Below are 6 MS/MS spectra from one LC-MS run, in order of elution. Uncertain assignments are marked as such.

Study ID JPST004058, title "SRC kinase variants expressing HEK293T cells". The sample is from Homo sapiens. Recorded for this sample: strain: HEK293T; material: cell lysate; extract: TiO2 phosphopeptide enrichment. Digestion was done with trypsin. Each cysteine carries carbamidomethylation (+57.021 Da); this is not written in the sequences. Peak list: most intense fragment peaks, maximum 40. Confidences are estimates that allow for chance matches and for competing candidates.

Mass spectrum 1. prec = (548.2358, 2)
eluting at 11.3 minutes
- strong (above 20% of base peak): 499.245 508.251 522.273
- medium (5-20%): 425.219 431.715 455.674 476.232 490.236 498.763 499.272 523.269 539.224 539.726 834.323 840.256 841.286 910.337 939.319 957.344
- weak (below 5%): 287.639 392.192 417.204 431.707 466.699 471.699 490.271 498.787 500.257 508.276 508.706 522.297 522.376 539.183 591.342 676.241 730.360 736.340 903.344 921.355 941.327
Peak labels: 425.22 [y_3], 522.27 [y_4], 466.70 [y_7++], 834.32 [b_6], 921.36 [b_7], 476.23 [b_4-H3PO4], 736.34 [b_6-H3PO4], 903.34 [b_7-H2O], 499.25 [precursor-H3PO4++], 539.22 [precursor-H2O++], 539.73 [precursor-NH3++]
Interpretation: YSRS(ph)PYSR - high; or YS(ph)RSPYSR - very low
Elemental formula: C44H67N14O17P | From protein: Serine/arginine-rich splicing factor 8 (SRSF8, Q9BRL6)

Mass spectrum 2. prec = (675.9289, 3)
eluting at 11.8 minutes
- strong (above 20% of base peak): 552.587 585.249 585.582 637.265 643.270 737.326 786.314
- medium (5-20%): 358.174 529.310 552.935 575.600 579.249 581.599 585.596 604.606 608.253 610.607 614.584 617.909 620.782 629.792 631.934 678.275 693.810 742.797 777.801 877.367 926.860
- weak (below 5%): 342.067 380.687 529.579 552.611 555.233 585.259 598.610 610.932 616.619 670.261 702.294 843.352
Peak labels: 529.31 [y_4], 678.28 [y_11++], 742.80 [y_12++], 786.31 [y_13++], 617.91 [y_15+++], 342.07 [b_3], 693.81 [y_12-H3PO4++], 737.33 [y_13-H3PO4++], 777.80 [y_13-NH3++], 877.37 [y_15-H3PO4++], 702.29 [b_7-H3PO4], 643.27 [precursor-H3PO4+++]
Interpretation: SSS(ph)ISEEKGDS(ph)DDEKPR - moderate; or S(ph)SSISEEKGDS(ph)DDEKPR - very low; or SS(ph)SISEEKGDS(ph)DDEKPR - very low
From protein: Apoptotic chromatin condensation inducer in the nucleus (ACIN1, Q9UKV3)

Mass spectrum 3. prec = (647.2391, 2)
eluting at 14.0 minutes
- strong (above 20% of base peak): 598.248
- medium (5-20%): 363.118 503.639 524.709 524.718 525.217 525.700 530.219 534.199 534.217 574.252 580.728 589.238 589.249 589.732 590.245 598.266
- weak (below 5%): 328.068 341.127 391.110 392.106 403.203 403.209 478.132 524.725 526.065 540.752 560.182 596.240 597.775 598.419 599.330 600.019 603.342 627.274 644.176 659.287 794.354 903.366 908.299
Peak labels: 903.37 [y_7], 391.11 [b_2], 478.13 [b_3], 603.34 [y_5-H3PO4], 403.20 [y_7-H3PO4++], 524.72 [y_8-H3PO4++], 598.25 [precursor-H3PO4++]
Interpretation: FY(ph)SDS(ph)HHLK - moderate; or FY(ph)S(ph)DSHHLK - very low
From protein: PHD finger protein 3 (PHF3, Q92576)

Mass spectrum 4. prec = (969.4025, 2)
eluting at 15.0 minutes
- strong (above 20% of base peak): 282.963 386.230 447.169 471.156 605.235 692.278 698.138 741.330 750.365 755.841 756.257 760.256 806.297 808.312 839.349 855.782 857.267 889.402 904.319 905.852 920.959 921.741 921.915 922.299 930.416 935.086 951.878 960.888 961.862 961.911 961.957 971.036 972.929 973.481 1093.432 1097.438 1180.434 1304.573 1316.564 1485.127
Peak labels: 447.17 [y_3], 605.24 [y_5], 692.28 [y_6], 806.30 [y_7], 1180.43 [y_10], 889.40 [b_9], 904.32 [y_8-NH3], 741.33 [b_8-NH3], 1316.56 [b_13-NH3], 960.89 [precursor-NH3++]
Interpretation: KTGVAGEDMQDNSGTY(ph)GK - high
Elemental formula: C75H121N22O34PS | From protein: Protein kinase C delta type (PRKCD, Q05655)

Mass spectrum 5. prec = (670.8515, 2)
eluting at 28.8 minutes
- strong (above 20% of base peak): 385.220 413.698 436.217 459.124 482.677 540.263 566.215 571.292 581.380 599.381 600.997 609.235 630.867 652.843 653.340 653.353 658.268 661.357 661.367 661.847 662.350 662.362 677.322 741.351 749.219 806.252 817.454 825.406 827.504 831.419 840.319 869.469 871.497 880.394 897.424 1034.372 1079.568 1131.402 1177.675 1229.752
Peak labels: 385.22 [b_3], 413.70 [b_6++], 897.42 [b_7], 880.39 [b_7-NH3], 661.85 [precursor-H2O++], 662.35 [precursor-NH3++]
Interpretation: REVVVY(ph)APLSK - high
Elemental formula: C58H98N15O19P | From protein: Lymphoid-specific helicase (HELLS, Q9NRZ9)

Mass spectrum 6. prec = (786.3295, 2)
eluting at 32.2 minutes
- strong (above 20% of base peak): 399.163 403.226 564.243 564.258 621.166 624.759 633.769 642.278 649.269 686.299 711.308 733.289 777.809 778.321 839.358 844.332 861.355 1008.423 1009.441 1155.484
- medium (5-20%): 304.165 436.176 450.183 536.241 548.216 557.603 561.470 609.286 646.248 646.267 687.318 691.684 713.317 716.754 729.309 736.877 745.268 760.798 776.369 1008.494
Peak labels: 304.17 [y_2], 403.23 [y_3], 646.27 [y_4], 733.29 [y_5], 861.36 [y_6], 1008.42 [y_7], 1155.48 [y_8], 642.28 [y_9++], 729.31 [y_11++], 564.24 [b_5], 711.31 [b_6], 839.36 [b_7], 844.33 [y_6-NH3], 633.77 [y_9-NH3++], 399.16 [b_4-H2O], 777.81 [precursor-NH3++]
Interpretation: NSSQFFQSY(ph)VER - very high
Elemental formula: C66H95N18O25P | From protein: Cytoskeleton-associated protein 5 (CKAP5, Q14008)